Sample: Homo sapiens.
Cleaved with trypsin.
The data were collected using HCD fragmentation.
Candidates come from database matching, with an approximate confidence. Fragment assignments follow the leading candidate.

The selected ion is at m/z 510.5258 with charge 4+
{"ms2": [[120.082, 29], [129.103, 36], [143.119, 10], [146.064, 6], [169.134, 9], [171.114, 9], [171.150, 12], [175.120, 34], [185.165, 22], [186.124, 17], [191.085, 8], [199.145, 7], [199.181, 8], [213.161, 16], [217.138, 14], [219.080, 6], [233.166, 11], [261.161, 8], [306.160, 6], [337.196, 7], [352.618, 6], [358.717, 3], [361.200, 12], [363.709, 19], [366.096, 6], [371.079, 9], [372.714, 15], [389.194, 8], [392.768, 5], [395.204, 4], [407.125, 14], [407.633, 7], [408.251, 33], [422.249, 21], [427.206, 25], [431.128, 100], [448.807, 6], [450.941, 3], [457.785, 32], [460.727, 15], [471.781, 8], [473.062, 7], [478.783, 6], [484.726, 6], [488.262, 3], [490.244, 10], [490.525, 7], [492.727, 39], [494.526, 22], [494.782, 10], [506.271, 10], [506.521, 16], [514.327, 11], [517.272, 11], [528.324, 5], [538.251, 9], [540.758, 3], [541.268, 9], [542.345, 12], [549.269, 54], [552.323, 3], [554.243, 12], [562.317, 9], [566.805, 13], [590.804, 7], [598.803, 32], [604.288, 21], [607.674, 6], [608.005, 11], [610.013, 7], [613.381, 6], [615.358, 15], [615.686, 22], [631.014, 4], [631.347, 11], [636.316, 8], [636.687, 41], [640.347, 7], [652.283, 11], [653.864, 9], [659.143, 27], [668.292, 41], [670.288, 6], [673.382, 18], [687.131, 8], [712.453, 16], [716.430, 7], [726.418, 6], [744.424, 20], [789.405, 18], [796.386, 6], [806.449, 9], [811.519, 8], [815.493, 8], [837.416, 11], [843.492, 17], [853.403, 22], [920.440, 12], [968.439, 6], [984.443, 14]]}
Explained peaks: 549.269 y9^2; 636.687 y17^3; 668.292 y5; 492.727 y8^2; 175.120 y1; 598.803 y10^2; 427.206 y7^2; 494.526 precursor-CH4SO^4; 853.403 y7; 604.288 y5-CH4SO; 422.249 b8^2; 744.424 b7; 363.709 b7-H2O^2; 673.382 b6; 789.405 y7-CH4SO; 843.492 b8; 506.521 precursor-NH3^4+i; 372.714 b7^2; 460.727 y8-CH4SO^2; 984.443 y8; 566.805 y10-CH4SO^2; 554.243 y4; 517.272 y9-CH4SO^2; 608.005 y16^3+i; 490.244 y4-CH4SO; 506.271 precursor-NH3^4; 471.781 b9^2; 191.085 a2; 815.493 a8; 716.430 a7; 337.196 b6^2; 219.080 b2; 796.386 y6; 726.418 b7-H2O; 607.674 y16^3; 306.160 y2; 528.324 b10^2; 395.204 y7-CH4SO^2; 540.758 y9-NH3^2; 488.262 b4
Sequence: MSLRGKAVVLMGKNTM[Oxidation]MR
Conf.: 80%
Runners-up: MSLRGKAVVLMGKNTMM[Oxidation]R (15%)
The peaks do not settle the modification site.
Source protein: Large ribosomal subunit protein uL10 (RPLP0, P05388)
Location: 45-62
Organism: Homo sapiens